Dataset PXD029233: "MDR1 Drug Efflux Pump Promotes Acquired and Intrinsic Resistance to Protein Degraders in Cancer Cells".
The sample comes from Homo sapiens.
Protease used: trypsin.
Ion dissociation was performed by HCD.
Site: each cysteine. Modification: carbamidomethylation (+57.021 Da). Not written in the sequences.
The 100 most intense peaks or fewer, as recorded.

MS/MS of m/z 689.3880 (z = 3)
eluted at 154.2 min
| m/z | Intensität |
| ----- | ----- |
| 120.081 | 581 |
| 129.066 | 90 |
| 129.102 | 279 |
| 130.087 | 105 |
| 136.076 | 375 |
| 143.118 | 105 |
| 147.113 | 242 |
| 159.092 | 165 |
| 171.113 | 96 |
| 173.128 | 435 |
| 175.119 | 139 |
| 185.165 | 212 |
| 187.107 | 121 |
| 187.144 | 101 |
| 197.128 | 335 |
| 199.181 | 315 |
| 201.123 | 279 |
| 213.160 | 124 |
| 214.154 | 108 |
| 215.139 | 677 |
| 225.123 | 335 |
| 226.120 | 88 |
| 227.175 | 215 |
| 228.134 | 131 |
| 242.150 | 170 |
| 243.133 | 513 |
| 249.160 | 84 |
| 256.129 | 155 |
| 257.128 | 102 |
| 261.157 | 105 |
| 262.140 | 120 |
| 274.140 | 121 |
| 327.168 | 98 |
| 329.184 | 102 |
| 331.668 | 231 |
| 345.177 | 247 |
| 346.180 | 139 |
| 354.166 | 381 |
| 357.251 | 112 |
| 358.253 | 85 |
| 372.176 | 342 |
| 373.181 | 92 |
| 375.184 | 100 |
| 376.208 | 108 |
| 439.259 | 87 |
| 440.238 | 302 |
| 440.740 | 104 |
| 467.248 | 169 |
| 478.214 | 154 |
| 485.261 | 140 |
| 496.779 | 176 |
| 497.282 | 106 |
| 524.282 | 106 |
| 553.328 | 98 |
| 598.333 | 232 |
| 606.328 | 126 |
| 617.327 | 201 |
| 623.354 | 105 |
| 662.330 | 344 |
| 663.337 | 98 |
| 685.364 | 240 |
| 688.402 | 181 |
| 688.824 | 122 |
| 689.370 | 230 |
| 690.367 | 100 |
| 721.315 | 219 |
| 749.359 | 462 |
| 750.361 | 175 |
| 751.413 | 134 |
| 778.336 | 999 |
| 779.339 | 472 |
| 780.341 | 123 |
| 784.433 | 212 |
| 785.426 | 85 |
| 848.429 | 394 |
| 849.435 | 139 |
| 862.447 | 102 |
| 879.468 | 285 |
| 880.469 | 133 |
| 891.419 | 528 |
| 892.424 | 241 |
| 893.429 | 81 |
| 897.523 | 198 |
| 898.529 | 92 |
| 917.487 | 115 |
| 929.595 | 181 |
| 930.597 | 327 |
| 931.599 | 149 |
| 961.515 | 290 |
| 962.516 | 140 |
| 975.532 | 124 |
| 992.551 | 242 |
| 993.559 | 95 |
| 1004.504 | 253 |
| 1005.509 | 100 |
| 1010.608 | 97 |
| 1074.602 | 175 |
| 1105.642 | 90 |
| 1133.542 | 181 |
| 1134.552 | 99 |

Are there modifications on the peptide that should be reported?
Yes, it has oxidation on M15.

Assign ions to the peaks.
{"175.119": "y1+", "662.330": "y6+", "331.668": "y6++", "749.359": "y7+", "375.184": "y7++", "848.429": "y8+", "961.515": "y9+", "1074.602": "y10+", "242.150": "b2+", "524.282": "b5+", "623.354": "b6+", "751.413": "b7+", "879.468": "b8+", "992.551": "b9+", "1105.642": "b10+", "274.140": "y5-H2O++", "598.333": "y6-CH4SO+", "685.364": "y7-CH4SO+", "784.433": "y8-CH4SO+", "225.123": "b2-NH3+", "606.328": "b6-NH3+", "862.447": "b8-NH3+", "975.532": "b9-NH3+", "214.154": "a2+", "663.337": "y6+ M+1", "750.361": "y7+ M+1", "849.435": "y8+ M+1", "880.469": "b8+ M+1", "962.516": "y9+ M+1", "993.559": "b9+ M+1"}

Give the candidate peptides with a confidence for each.
QLGPQVQQIILVSPM[Oxidation]GVSR
Conf.: almost certain
Lower-ranked matches: none found

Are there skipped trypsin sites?
The peptide contains none.

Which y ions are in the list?
y1, y6, y7, y8, y9 and y10.